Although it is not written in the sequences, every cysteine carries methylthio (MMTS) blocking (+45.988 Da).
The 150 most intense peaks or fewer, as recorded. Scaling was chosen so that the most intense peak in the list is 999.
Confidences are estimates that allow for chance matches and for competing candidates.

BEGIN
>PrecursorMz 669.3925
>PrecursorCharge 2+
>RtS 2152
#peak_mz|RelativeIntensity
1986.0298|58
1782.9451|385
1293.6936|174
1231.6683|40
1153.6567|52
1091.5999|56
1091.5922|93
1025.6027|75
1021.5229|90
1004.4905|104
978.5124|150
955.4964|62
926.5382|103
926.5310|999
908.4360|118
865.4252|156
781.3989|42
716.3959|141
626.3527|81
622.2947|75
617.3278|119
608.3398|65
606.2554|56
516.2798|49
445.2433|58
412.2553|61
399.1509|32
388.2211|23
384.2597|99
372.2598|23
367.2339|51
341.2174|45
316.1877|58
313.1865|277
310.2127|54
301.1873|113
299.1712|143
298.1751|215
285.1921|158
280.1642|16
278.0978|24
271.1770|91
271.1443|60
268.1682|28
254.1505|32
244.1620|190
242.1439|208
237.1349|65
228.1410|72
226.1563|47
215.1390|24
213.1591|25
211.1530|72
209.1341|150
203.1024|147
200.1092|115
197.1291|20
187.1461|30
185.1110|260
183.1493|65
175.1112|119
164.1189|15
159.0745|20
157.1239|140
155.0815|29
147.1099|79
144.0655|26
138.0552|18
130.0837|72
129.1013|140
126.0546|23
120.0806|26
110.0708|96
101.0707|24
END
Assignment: LAGAVPIVTAGSPGK
Conf.: confident, 98%
Could also be: none close
Molecular formula: C60H104N16O18
Calculated monoisotopic mass: 1336.7715 Da
Intensity explained: 37%
Bonds covered: 10 of 14
Residues whose order the peaks leave open: L1-A2, G3-A4, P6-I7, P13-G14
Fragment assignments: 129.1013 -> y1-H2O, 130.0837 -> y1-NH3, 147.1099 -> y1, 268.1682 -> internal-AVP, 285.1921 -> a4, 299.1712 -> internal-AGAV, 301.1873 -> y3, 310.2127 -> internal-VPI, 313.1865 -> b4, 384.2597 -> a5, 388.2211 -> y4, 412.2553 -> b5, 445.2433 -> y5, 516.2798 -> y6, 617.3278 -> y7, 716.3959 -> y8, 926.5310 -> y10, 1025.6027 -> y11, 1153.6567 -> y13

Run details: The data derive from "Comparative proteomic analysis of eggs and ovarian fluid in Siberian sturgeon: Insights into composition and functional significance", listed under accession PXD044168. The sample was sourced from Acipenser baerii. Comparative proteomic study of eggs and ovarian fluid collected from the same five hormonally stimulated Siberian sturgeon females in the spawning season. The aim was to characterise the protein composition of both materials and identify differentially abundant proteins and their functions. Cleaved with trypsin. Instrument of acquisition: Orbitrap Exploris 480.